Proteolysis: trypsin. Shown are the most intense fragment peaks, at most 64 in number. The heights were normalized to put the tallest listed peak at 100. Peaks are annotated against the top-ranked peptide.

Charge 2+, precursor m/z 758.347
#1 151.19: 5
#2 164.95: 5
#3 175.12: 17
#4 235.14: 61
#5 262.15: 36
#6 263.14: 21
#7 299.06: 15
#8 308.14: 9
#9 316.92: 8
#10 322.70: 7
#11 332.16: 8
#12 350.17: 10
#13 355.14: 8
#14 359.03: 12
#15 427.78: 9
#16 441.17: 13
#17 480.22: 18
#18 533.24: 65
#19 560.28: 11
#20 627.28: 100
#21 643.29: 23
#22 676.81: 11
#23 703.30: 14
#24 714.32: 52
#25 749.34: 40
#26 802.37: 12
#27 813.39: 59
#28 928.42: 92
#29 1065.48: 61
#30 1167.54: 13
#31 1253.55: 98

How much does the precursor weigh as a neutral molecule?
1514.679 Da [(m/z − 1.00728) × 2].

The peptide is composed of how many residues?
Number of residues: 12.

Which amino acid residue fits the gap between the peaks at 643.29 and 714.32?
Between the peaks lies a gap of 71.03, matching alanine (A), for which the residue mass is 71.04.

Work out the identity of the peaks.
y1 +R	175.12
y2 +S	262.15
y3 +W[Dioxidation]	480.22
y4 +Y	643.29
y5 +A	714.32
y6 +V	813.39
y7 +D	928.42
y8 +H	1065.48
y8^2	533.24
y10 +ST	1253.55
y10^2	627.28
y11^2 +V	676.81
b2 +YV	263.14
b3 +S	350.17
b6 +THD	703.30
b7 +V	802.37
b3-H2O	332.16
a2	235.14
parent-H2O^2	749.34
int STHD	441.17

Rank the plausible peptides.
YVSTHDVAYW[Dioxidation]SR - 90%

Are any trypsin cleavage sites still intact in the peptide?
None.

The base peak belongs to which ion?
The ion observed at m/z 627.28 is y10^2. It represents the last 10 residues (STHDVAYWSR), charge 2+.

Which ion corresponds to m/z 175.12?
You are looking at y1 at m/z 175.12, which corresponds to the last residue (R), charge 1+.